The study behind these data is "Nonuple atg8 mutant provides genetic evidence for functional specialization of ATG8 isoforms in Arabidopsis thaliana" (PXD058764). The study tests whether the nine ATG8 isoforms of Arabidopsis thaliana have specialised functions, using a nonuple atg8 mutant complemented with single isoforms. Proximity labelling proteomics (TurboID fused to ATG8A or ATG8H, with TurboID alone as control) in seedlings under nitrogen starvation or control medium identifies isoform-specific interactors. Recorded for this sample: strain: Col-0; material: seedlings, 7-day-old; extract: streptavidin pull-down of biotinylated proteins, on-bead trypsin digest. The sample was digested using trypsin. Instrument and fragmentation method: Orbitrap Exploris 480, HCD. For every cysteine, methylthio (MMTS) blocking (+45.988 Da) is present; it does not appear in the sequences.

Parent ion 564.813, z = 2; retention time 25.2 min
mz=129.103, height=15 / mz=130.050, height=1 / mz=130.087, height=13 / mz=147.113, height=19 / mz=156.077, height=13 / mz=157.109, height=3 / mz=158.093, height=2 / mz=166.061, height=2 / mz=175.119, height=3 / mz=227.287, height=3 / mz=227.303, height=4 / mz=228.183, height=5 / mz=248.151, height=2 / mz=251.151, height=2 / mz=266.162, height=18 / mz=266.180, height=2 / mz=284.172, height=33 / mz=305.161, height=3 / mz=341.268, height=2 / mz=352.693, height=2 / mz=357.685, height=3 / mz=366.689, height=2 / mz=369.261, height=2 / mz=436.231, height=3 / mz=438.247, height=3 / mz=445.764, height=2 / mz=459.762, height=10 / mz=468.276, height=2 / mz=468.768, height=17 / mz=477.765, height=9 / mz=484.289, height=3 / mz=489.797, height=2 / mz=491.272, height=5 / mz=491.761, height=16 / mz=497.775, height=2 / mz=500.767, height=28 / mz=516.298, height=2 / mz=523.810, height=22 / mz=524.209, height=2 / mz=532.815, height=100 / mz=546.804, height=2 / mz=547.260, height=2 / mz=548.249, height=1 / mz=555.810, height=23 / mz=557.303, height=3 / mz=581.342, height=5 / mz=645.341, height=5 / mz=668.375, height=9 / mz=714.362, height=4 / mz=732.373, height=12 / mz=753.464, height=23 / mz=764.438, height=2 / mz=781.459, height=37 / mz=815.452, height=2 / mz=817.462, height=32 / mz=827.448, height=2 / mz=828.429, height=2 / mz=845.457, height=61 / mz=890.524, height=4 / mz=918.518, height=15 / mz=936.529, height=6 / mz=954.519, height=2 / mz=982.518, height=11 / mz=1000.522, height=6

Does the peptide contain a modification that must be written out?
Affirmative: oxidation on M4.

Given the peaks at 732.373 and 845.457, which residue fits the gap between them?
Observed difference: 113.084. Matching residue: leucine or isoleucine (L/I). Residue mass: 113.084.

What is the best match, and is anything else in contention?
RVLM(+15.99)ESIHK (confidence 0.99)

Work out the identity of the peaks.
147.113 (y1 +K), 284.172 (y2 +H), 484.289 (y4 +SI), 369.261 (b3 +RVL), 516.298 (b4 +M(+15.99)), 645.341 (b5 +E), 732.373 (b6 +S), 366.689 (b6²⁺), 845.457 (b7 +I), 982.518 (b8 +H), 491.761 (b8²⁺), 129.103 (y1-H2O), 130.087 (y1-NH3), 266.162 (y2-H2O), 954.519 (y8-H2O), 581.342 (b5-CH4SO), 668.375 (b6-CH4SO), 714.362 (b6-H2O), 357.685 (b6-H2O²⁺), 781.459 (b7-CH4SO), 827.448 (b7-H2O), 828.429 (b7-NH3), 918.518 (b8-CH4SO), 228.183 (a2), 341.268 (a3), 817.462 (a7), 532.815 (precursor-CH4SO²⁺), 555.810 (precursor-H2O²⁺)

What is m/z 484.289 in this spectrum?
The ion y4 accounts for m/z 484.289: the last 4 residues (SIHK), charge 1+.

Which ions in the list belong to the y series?
y1, y2 and y4.

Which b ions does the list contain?
b3, b4, b5, b6, b7 and b8.